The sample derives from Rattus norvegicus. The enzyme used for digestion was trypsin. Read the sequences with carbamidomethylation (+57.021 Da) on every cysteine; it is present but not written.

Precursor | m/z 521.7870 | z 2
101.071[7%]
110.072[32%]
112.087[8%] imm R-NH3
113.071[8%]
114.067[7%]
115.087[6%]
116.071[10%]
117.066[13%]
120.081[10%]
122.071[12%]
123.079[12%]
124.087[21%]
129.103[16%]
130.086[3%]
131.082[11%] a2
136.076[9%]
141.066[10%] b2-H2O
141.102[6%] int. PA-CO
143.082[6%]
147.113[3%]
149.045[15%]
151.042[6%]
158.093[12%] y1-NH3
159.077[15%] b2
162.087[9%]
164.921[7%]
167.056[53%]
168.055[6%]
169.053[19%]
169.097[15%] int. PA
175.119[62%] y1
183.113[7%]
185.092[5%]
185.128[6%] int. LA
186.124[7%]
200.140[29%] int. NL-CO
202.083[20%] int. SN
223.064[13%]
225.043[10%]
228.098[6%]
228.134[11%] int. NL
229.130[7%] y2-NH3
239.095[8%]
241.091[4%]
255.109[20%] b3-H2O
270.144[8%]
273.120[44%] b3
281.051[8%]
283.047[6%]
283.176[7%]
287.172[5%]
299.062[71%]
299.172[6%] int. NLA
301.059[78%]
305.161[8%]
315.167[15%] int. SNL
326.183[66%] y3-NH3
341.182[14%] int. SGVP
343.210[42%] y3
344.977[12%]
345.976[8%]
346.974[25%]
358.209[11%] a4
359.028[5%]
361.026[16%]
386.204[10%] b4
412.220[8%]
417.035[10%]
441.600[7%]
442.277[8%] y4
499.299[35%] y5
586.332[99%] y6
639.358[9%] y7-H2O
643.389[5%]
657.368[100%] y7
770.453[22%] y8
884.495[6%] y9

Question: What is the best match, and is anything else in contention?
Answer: ASNLASGVPAR - very strong, 99%

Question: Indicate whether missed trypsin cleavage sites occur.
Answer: Missed cleavages: none.

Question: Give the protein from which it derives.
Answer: RCG53373 (rCG_53373, A6KMZ1), residues 70 to 80 (not unique: other genes encoding it, 2).

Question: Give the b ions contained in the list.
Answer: b2, b3 and b4.

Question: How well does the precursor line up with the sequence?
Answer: We calculate m/z 521.7856, so the error is +2.6 ppm.